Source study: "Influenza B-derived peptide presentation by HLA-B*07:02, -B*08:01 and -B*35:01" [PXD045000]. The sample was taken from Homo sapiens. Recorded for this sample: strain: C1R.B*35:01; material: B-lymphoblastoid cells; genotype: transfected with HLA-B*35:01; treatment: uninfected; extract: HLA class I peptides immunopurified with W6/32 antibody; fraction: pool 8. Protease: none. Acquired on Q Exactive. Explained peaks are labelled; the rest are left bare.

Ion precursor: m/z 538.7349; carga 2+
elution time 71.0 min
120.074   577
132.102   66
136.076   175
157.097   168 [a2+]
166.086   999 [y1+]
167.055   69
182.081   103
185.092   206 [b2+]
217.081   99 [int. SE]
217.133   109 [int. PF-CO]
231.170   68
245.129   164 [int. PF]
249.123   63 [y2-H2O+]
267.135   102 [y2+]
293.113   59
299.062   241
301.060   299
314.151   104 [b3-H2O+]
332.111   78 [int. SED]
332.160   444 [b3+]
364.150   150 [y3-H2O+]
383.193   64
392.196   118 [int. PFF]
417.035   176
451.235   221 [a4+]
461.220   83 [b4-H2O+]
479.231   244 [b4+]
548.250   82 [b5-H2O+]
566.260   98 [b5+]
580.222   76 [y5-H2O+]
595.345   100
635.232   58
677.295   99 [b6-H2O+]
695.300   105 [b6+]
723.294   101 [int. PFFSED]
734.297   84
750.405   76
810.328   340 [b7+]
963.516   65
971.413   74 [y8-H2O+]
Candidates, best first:
1. SPFFSEDTF: 99%
Formula: C51H65N9O17
Calculated mass: 1075.4498 Da
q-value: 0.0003
Species: Homo sapiens
Precursor neutral mass: 1075.455 Da
Order not shown by the fragments: S1-P2